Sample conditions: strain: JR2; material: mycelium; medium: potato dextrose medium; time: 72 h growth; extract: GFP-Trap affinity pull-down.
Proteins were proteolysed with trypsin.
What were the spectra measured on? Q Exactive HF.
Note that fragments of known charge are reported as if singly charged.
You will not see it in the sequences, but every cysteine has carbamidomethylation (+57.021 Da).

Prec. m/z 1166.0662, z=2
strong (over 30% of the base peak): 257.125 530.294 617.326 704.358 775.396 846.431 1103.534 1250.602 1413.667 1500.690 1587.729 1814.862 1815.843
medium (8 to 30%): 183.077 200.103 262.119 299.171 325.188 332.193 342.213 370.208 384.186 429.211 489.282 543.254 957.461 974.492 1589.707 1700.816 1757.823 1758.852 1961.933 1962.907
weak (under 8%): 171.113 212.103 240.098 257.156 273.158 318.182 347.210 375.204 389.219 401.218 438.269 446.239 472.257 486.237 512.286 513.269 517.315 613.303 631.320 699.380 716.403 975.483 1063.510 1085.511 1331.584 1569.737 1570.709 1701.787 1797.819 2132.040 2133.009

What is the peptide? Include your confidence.
  AQGLFGGLSSYFEQAASSPTGQK: 99%

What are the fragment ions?
y3+ (332.193), y5+ (530.294), y6+ (617.326), y7+ (704.358), y8+ (775.396), y9+ (846.431), y10+ (974.492), y11+ (1103.534), y12+ (1250.602), y13+ (1413.667), y14+ (1500.690), y15+ (1587.729), y16+ (1700.816), y17+ (1757.823), y18+ (1814.862), y19+ (1961.933), y21+ (2132.040), b2+ (200.103), b3+ (257.125), b4+ (370.208), b7+ (631.320), y5-H2O+ (512.286), y5-NH3+ (513.269), y10-NH3+ (957.461), y15-NH3+ (1570.709), y18-NH3+ (1797.819), b2-NH3+ (183.077), b3-NH3+ (240.098), a4+ (342.213), GL internal (171.113), FGG internal (262.119), QGL internal (299.171), GLF internal (318.182), GLFG internal (375.204), PTGQ internal (384.186), QGLF internal (446.239)

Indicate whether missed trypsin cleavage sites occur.
No.

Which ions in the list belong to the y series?
y3, y5, y6, y7, y8, y9, y10, y11, y12, y13, y14, y15, y16, y17, y18, y19 and y21.